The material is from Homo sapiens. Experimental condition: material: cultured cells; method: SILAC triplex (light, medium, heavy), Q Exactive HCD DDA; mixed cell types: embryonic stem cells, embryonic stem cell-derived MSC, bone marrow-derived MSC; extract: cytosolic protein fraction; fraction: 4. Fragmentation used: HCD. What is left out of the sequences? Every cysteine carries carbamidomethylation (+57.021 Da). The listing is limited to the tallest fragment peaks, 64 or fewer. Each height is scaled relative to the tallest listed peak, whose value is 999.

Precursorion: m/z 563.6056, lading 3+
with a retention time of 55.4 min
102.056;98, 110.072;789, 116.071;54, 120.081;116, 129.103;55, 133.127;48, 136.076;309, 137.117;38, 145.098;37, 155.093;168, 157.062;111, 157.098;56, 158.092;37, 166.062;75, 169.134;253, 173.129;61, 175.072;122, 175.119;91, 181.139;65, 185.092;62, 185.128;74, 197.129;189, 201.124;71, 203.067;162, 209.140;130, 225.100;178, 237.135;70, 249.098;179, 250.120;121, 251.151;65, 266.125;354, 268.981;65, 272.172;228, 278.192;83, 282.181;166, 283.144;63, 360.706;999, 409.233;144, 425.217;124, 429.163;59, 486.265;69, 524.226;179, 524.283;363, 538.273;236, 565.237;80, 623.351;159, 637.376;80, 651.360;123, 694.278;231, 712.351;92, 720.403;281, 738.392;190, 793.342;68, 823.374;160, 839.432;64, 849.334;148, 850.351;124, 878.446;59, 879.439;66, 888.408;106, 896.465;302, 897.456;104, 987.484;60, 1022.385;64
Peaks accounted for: 175.12 = y1 +R, 272.17 = y2 +P, 409.23 = y3 +H, 538.27 = y4 +E, 651.36 = y5 +I, 738.39 = y6 +S, 839.43 = y7 +T, 896.47 = y8 +G, 712.35 = y13 2+, 266.13 = b2 +HQ, 565.24 = b5 +PSD, 694.28 = b6 +E, 793.34 = b7 +V, 158.09 = y1-NH3, 878.45 = y8-H2O, 879.44 = y8-NH3, 249.10 = b2-NH3, 429.16 = int PSDE, 102.06 = Imm-E, 110.07 = Imm-H
Top hit: HQPSDEVGTSIEHPR (confident)
Modified residues: none | Error: +2.1 ppm | Bonds covered: 11 of 14 | Source protein: Ribonucleases P/MRP protein subunit POP1 (POP1, Q99575) | Precursor neutral mass: 1687.795 Da | Residues whose order the peaks leave open: H1-Q2, P3-D5